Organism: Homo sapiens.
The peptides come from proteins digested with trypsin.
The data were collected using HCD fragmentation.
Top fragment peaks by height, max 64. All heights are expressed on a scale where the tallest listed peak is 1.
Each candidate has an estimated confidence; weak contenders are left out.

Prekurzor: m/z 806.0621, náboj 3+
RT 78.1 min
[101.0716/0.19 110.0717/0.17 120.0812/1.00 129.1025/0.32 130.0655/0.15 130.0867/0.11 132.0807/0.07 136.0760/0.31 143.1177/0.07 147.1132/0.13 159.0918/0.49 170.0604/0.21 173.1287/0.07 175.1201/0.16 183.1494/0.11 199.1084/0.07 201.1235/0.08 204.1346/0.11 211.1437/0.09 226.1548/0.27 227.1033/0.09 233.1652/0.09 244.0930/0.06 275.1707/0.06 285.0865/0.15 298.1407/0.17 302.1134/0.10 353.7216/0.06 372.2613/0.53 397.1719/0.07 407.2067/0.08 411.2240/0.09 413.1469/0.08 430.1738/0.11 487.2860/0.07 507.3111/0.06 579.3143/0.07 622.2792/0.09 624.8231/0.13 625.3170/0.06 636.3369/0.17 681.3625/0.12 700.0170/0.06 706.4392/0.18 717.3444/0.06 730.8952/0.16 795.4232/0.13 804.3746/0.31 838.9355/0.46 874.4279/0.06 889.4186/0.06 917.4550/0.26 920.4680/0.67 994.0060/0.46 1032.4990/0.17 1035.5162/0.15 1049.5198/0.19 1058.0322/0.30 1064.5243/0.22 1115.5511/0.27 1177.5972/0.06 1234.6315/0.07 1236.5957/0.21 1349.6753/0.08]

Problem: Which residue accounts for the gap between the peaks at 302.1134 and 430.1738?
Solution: Subtraction gives 128.0604, which matches the residue mass of glutamine (Q) (128.0586).

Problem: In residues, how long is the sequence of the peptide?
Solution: Number of residues: 20.

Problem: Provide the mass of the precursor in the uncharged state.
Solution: M = (m/z − 1.00728) × 3 = 2415.164 Da.

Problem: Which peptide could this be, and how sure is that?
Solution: WDQFYSEVLGRPTTLSETMR, high, 99%

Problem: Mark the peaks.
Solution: 101.07 [Imm-Q], 120.08 [Imm-F], 136.08 [Imm-Y], 159.09 [Imm-W], 173.13 [internal LS-CO], 175.12 [y1], 199.11 [internal PT], 201.12 [internal LS], 244.09 [internal DQ], 302.11 [b2], 407.21 [y3], 413.15 [b3-NH3], 430.17 [b3], 624.82 [y11++], 681.36 [y12++], 730.90 [y13++], 795.42 [y14++], 838.94 [y15++], 920.47 [y16++], 994.01 [y17++], 1035.52 [y9], 1049.52 [y18-NH3++], 1058.03 [y18++], 1115.55 [y19++]
Apparently also in the isolation window: IPEAPAGPPSDFGLFLSDDDPKK, charge 3, m/z 805.07; its peaks: 147.11 [y1], 211.14 [b2], 372.26 [y3], 411.22 [b4], 487.29 [y4], 579.31 [b6], 636.34 [b7], 717.34 [y6], 804.37 [y7], 917.46 [y8], 1032.50 [b11], 1064.52 [y9], 1234.63 [y11], 1236.60 [b13], 1349.68 [b14]